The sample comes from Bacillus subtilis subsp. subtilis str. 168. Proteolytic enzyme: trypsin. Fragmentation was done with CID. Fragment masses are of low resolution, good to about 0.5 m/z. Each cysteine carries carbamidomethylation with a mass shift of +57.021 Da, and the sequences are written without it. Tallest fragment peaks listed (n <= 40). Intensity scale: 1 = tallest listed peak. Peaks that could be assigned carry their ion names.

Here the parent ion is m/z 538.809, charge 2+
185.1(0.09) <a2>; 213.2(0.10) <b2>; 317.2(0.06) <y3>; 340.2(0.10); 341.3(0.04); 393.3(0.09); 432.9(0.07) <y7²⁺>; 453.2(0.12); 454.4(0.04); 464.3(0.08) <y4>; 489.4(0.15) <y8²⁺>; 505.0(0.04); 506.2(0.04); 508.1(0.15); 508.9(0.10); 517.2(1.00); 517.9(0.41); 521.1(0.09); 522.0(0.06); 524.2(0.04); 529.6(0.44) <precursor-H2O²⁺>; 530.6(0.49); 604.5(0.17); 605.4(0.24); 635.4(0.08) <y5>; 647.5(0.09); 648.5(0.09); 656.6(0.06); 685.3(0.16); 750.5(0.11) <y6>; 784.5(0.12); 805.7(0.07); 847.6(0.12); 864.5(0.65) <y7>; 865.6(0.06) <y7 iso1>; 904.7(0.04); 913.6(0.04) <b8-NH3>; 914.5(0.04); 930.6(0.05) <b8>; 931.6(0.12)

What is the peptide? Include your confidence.
VLNDK[+43.0058]FGIK, probability 0.90

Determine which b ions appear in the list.
b2 and b8.

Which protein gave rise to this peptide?
Glyceraldehyde-3-phosphate dehydrogenase 1 (gapA, P09124), residues 163 to 171.